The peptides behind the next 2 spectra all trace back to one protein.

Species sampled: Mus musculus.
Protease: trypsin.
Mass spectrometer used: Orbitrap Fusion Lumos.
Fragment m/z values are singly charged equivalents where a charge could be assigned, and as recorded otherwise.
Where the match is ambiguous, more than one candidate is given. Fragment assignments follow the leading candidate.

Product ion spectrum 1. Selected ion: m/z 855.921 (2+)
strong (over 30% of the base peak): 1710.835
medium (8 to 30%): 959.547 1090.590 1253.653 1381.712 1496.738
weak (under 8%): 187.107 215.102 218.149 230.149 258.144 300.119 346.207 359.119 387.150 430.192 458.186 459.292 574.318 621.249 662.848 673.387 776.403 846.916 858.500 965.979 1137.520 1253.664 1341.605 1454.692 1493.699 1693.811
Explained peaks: 187.107 = a2 | 215.102 = b2 | 218.149 = y2 | 346.207 = y3 | 387.150 = b4 | 430.192 = a5 | 458.186 = b5 | 459.292 = y4 | 574.318 = y5 | 621.249 = b6 | 662.848 = y11++ | 673.387 = y6 | 846.916 = p-H2O++ | 858.500 = y7 | 959.547 = y8 | 1090.590 = y9 | 1137.520 = b10 | 1253.653 = y10 | 1381.712 = y12 | 1493.699 = b13 | 1496.738 = y13 | 1710.835 = p
Peptide call: DVDGAYMTK[Carbamidomethyl]VDLQAK [probable]

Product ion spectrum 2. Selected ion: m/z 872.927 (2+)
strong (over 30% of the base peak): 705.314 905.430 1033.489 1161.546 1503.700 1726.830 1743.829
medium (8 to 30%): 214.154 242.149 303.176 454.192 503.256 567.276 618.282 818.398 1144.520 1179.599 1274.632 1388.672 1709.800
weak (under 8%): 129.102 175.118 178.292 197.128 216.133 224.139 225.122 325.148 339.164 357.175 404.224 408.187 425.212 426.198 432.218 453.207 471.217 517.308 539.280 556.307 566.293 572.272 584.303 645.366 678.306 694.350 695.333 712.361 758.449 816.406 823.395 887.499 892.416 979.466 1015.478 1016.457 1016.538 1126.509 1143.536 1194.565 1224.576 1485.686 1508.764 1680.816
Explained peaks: 175.118 = y1 | 214.154 = a2 | 224.139 = b2-H2O | 225.122 = b2-NH3 | 242.149 = b2 | 303.176 = y2 | 339.164 = b3-H2O | 357.175 = b3 | 432.218 = y3 | 453.207 = b4-H2O | 454.192 = b4-NH3 | 471.217 = b4 | 503.256 = y4 | 556.307 = a5 | 566.293 = b5-H2O | 567.276 = b5-NH3 | 572.272 = y10-H2O++ | 584.303 = b5 | 618.282 = y5 | 694.350 = b6-H2O | 695.333 = b6-NH3 | 705.314 = y6 | 712.361 = b6 | 818.398 = y7 | 823.395 = b7-NH3 | 905.430 = y8 | 1015.478 = y9-H2O | 1016.457 = y9-NH3 | 1033.489 = y9 | 1143.536 = y10-H2O | 1144.520 = y10-NH3 | 1161.546 = y10 | 1224.576 = b11-H2O | 1274.632 = y11 | 1388.672 = y12 | 1485.686 = y13-H2O | 1503.700 = y13
Peptide call: QIS[Formyl]NLQQSISDAEQR [probable]

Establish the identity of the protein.
Keratin, type II cytoskeletal 1 (KRT1, P04264, Homo sapiens).

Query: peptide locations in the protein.
DVDGAYMTKVDLQAK (290-304), QISNLQQSISDAEQR (418-432).

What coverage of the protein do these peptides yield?
They account for 30 of the protein's 644 residues (5%).